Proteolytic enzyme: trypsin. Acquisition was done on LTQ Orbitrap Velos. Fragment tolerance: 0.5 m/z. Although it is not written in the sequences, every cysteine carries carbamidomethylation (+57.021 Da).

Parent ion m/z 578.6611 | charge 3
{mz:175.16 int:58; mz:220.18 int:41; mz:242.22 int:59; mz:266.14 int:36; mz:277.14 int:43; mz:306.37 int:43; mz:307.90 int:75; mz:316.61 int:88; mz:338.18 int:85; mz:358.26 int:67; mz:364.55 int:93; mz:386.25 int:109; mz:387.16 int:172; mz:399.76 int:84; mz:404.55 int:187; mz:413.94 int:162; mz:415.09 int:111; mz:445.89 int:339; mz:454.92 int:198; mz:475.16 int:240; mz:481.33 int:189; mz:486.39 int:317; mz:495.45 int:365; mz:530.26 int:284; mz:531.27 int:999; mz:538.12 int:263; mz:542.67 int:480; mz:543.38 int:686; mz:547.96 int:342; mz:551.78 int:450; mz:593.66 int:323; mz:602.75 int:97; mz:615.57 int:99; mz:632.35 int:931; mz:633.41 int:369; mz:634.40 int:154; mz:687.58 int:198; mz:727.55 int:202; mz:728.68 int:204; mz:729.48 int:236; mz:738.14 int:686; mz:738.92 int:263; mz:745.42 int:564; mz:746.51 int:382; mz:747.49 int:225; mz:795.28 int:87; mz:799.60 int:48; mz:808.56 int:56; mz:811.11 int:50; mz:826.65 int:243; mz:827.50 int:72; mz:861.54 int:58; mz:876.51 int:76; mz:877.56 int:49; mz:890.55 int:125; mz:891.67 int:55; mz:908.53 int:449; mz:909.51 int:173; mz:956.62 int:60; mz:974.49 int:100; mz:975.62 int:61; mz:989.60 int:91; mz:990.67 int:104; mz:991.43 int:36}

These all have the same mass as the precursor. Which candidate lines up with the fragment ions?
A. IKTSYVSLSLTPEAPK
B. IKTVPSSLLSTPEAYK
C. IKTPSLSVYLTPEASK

Option C, IKTPSLSVYLTPEASK. Ion matches (b and y): 5 for A, 8 for B and 20 for C.

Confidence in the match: 99%
Fragment matches: b2+ (242.22); y5++ (266.14); b7++ (364.55); b8++ (413.94); y8++ (454.92); b9-H2O++ (486.39); b9++ (495.45); y5+ (531.27); y10++ (547.96); b10++ (551.78); b11++ (602.75); y6+ (632.35); y6+ iso1 (633.41); y13-H2O++ (687.58); b7+ (727.55); y7+ (745.42); b8-H2O+ (808.56); y15++ (811.11); b8+ (826.65); b8+ iso1 (827.50); y8+ (908.53); y8+ iso1 (909.51); b9+ (989.60)